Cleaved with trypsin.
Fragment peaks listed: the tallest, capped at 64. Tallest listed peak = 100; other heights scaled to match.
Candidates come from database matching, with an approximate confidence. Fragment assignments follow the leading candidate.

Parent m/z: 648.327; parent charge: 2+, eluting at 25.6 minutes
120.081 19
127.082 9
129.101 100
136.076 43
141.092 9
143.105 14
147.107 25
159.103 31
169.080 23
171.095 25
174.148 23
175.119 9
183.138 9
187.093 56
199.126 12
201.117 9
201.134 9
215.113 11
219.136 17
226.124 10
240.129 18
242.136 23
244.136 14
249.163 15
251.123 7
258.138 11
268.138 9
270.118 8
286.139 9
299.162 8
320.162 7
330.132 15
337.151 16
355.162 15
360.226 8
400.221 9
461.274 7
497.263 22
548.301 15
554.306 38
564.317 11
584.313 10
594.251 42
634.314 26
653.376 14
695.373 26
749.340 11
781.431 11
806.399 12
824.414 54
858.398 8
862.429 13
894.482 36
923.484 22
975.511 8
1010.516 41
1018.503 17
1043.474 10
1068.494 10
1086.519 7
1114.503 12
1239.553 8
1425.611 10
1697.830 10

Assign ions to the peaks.
ion	m/z
Imm-F	120.081
b(3)	286.139
b(4)-H2O	355.162
y(3)	360.226
y(4)	461.274
y(5)	548.301
y(6)	695.373
y(7)-H2O	806.399
y(7)	824.414
y(8)	923.484
y(9)	1010.516

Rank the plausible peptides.
EGVSVEFSTNVK
Match confidence: 0.99